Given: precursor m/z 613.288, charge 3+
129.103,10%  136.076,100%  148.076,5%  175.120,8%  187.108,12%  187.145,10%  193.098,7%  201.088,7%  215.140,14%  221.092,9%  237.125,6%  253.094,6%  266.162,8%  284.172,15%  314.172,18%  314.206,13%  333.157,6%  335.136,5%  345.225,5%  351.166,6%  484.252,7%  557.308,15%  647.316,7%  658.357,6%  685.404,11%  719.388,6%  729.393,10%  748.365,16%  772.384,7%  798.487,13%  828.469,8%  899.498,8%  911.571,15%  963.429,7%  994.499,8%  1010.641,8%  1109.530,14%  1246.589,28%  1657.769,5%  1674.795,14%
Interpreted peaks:
y2: 284.17
y4: 484.25
y5: 647.32
y6: 748.37
y8: 994.50
y9: 1109.53
y10: 1246.59
y15: 1674.80
b2: 221.09
b3: 335.14
y1-H2O: 129.10
y2-H2O: 266.16
y15-NH3: 1657.77
a2: 193.10
int(SV): 187.11
int(AE): 201.09
int(HD): 253.09
imm. Y: 136.08
Candidate: YGNASVHDFVTYAEHK (0.99)
Elemental formula: C83H116N22O26; Calculated monoisotopic mass: 1836.8431 Da; Bonds covered: 10 of 15; Protein: Aminopeptidase N (pepN1, A0ABY3YV62); Protein's organism: Streptomyces rimosus; Measured neutral mass: 1836.842 Da

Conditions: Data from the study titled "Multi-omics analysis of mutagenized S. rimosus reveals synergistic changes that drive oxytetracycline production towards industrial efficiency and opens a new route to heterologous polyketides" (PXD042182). Sample source (organism): Streptomyces rimosus subsp. rimosus. Recorded for this sample: material: cells. Proteins were cut into peptides with trypsin. MS/MS acquired on Q Exactive HF. Fragment peaks have been charge-reduced to 1+ wherever their charge could be determined.